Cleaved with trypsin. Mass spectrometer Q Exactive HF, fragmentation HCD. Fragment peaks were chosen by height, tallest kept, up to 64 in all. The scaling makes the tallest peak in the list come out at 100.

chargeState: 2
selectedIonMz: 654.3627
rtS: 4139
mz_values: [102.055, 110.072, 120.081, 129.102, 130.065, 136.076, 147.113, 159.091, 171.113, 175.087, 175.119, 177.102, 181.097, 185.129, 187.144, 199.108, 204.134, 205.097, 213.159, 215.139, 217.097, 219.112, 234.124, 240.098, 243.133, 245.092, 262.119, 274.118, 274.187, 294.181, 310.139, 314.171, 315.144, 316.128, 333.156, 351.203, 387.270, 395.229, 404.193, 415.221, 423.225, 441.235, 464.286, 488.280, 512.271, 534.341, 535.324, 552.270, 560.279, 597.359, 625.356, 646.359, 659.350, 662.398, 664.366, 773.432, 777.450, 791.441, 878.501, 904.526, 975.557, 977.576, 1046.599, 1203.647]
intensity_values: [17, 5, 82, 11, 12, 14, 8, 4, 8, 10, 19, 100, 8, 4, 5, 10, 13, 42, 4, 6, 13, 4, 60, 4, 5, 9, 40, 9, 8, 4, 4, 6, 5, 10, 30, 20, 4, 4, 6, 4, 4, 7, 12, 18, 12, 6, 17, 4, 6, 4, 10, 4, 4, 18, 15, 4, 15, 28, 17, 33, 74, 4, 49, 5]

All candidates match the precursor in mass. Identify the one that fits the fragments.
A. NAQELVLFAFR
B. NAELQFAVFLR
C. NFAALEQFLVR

Answer: C (NFAALEQFLVR). b and y ions that find a matching peak: 1 for A, 2 for B and 13 for C.

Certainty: 99%
Assigned peaks:
* 102.055 = Imm-E
* 120.081 = Imm-F
* 175.119 = y_1
* 185.129 = internal AL
* 213.159 = internal LV
* 215.139 = internal LE-CO
* 219.112 = internal FA
* 234.124 = a_2
* 243.133 = internal LE
* 245.092 = b_2-NH3
* 262.119 = b_2
* 274.187 = y_2
* 314.171 = internal ALE
* 315.144 = b_3-H2O
* 316.128 = b_3-NH3
* 333.156 = b_3
* 387.270 = y_3
* 404.193 = b_4
* 488.280 = y_8++
* 534.341 = y_4
* 662.398 = y_5
* 773.432 = y_6-H2O
* 791.441 = y_6
* 904.526 = y_7
* 975.557 = y_8
* 1046.599 = y_9